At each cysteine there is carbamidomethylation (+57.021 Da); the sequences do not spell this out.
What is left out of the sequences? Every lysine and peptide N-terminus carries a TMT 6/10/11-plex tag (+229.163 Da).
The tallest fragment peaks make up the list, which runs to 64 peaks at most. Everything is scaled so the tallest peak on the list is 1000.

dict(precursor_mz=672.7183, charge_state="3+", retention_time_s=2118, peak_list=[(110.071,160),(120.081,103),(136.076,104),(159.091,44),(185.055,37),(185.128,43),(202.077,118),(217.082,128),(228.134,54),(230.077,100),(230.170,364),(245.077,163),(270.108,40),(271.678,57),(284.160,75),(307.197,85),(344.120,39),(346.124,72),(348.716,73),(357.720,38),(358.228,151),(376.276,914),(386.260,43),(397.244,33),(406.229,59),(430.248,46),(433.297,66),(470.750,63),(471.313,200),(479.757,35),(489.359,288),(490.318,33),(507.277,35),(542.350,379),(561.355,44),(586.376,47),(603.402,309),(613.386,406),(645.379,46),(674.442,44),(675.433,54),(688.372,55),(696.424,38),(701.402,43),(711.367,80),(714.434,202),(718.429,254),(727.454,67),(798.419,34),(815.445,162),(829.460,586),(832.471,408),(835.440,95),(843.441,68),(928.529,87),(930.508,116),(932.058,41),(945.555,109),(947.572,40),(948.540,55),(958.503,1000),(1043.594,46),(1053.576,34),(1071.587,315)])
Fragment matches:
958.503 → b7+
376.276 → y1+
829.460 → b6+
832.471 → y5+
613.386 → b4+
542.350 → b3+
230.170 → intact tag
1071.587 → b8+
603.402 → y3+
489.359 → y2+
718.429 → y4+
714.434 → b5+
471.313 → b2+
245.077 → internal-DE
815.445 → y5-NH3+
358.228 → b1+
217.082 → internal-TD
930.508 → a7+
945.555 → y6+
230.077 → internal-ND
928.529 → y6-NH3+
346.124 → internal-TDE
228.134 → internal-LN
586.376 → y3-NH3+
1043.594 → a8+
701.402 → y4-NH3+
185.128 → internal-LA
344.120 → internal-NDN
696.424 → b5-H2O+
1053.576 → b8-H2O+
Call: QLAATDELLNDNIK (0.99)
Formula: C82[13C]8H152N20[15N]2O29
Matched intensity: 77%
Residues the ladder does not order: none

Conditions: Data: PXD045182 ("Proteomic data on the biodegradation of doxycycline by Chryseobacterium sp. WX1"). Species sampled: Chryseobacterium sp. P567. The sample: strain: WX1; material: cells; time: 24 h; medium: doxycycline degradation medium. Digestion enzyme: trypsin. Fragmentation was carried out by HCD, with Orbitrap Exploris 480 as the instrument.